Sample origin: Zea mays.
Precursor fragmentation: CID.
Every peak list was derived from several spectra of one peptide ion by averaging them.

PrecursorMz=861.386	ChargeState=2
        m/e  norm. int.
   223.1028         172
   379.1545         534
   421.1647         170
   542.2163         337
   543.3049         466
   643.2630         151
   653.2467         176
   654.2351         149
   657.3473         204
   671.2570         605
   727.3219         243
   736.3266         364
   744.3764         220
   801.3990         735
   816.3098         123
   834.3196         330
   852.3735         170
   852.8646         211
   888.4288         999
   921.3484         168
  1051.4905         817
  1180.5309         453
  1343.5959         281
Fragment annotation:
543.3049: y5
657.3473: y6 +N
744.3764: y7 +S
801.3990: y8 +G
888.4288: y9 +S
1051.4905: y10 +Y
1180.5309: y11 +E
1343.5959: y12 +Y
736.3266: y13++ +Q
379.1545: b3 +SYQ
542.2163: b4 +Y
671.2570: b5 +E
834.3196: b6 +Y
921.3484: b7 +S
727.3219: y13-H2O++
653.2467: b5-H2O
654.2351: b5-NH3
816.3098: b6-H2O
223.1028: a2
643.2630: a5
852.3735: p-H2O++
852.8646: p-NH3++
421.1647: internal QYE
Interpretation: SYQYEYSGSNPVEAK, 99%
Modifications: none; Calculated mass: 1720.7580 Da; Matched intensity: 100%; Bond coverage: 9 of 14; Stretches of unproven order: S1-Y2, P11-K15